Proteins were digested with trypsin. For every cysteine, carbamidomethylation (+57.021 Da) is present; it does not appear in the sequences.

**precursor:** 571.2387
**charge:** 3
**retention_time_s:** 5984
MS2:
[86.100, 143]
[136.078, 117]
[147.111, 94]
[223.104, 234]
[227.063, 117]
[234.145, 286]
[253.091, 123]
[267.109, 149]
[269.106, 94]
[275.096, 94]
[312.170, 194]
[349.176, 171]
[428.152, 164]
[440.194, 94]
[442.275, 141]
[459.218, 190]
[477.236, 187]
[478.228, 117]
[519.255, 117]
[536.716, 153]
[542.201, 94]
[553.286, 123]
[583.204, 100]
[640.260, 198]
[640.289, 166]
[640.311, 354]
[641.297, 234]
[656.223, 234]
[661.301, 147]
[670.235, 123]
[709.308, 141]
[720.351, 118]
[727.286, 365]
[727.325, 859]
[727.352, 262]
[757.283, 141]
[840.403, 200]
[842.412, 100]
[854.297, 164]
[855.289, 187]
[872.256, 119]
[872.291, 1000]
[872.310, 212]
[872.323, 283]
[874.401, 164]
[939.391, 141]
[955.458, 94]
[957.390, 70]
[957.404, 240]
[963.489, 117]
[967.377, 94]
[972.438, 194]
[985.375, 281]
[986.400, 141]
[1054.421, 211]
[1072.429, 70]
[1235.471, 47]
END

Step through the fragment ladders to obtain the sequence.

The 3+ precursor at m/z 571.2387 corresponds to a neutral mass of 1710.694 Da.

y series, read from the C-terminus, beginning at water plus a proton (19.018):
y1 147.111: +128.093 = K
y2 234.145: +87.034 = S
y3 349.176: +115.031 = D
y4 477.236: +128.060 = Q
y5 640.289: +163.053 = Y
y6 727.325: +87.036 = S
y7 840.403: +113.078 = L/I
From the last y ion to the intact peptide (MH+): 871.30 = an unresolved gap

b ions: N-terminus first, starting mass one proton (1.007):
b(n) 583.204: +582.197 = an unresolved gap
b(n) 670.235: +87.031 = S
b(n) 757.283: +87.048 = S
b(n) 872.310: +115.027 = D
b(n) 985.375: +113.065 = L/I
b(n) 1235.471: +250.096 = possibly S + Y (order not shown)

Reading, N- to C-terminus: [gap 582.197]SSDLSYQDSK (unresolved stretches are given as masses). Each L may be isoleucine.

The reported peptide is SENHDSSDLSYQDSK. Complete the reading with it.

SENHD accounts for the 582.197 gap (calc. 582.203).
Whole peptide: calculated 1710.697 Da, measured 1710.694.

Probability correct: 0.99
Assigned peaks: {"imm. Y": 136.078, "y1": 147.111, "y2": 234.145, "int HD": 253.091, "y3": 349.176, "y4-18": 459.218, "y4": 477.236, "y8(2+)": 478.228, "b10(2+)": 536.716, "b5": 583.204, "y5": 640.289, "b6": 670.235, "y6-18": 709.308, "y6": 727.325, "b7": 757.283, "y7": 840.403, "b8-18": 854.297, "b8-17": 855.289, "b8": 872.310, "a9": 957.390, "b9-18": 967.377, "b9": 985.375, "b10-18": 1054.421, "b10": 1072.429, "b11": 1235.471}